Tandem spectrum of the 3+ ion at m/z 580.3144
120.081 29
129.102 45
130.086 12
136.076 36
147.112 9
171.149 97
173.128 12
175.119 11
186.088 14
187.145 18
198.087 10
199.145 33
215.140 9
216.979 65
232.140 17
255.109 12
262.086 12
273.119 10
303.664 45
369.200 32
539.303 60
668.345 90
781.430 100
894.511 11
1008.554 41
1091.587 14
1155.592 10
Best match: VVGQSIM(ox)NIIEGIHGR [0.99]
Calculated monoisotopic mass: 1737.9196 Da
Precursor error: +1.0 ppm
Explained intensity: 66%
Bonds covered: 10 of 15
From protein: Ribonuclease J (rnj, A0AAX1K145)
Location: 212-227
Taxon: Streptococcus mutans
Observed mass: 1737.921 Da
Residues whose order the peaks leave open: G3-I6, G12-I13
Assignments:
120.081 29 unknown
129.102 45 unknown
130.086 12 unknown
136.076 36 unknown
147.112 9 unknown
171.149 97 a2
173.128 12 unknown
175.119 11 y1
186.088 14 internal GQ
187.145 18 unknown
198.087 10 unknown
199.145 33 b2
215.140 9 unknown
216.979 65 unknown
232.140 17 y2
255.109 12 internal GQS-H2O
262.086 12 internal M(ox)N
273.119 10 internal GQS
303.664 45 unknown
369.200 32 y3
539.303 60 y5
668.345 90 y6
781.430 100 y7
894.511 11 y8
1008.554 41 y9
1091.587 14 y10-CH4SO
1155.592 10 y10

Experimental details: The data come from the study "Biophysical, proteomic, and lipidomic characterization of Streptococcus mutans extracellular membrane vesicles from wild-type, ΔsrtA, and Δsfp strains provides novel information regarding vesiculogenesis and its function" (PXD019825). The sample analysed here came from Streptococcus mutans serotype C. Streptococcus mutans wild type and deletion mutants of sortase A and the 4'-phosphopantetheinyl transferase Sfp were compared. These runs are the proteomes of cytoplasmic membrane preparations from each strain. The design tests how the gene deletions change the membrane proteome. Conditions of this sample: material: cytoplasmic membrane; medium: Terleckyj defined medium; genotype: wild type. Enzymatic digestion was performed using trypsin. Run on Q Exactive HF.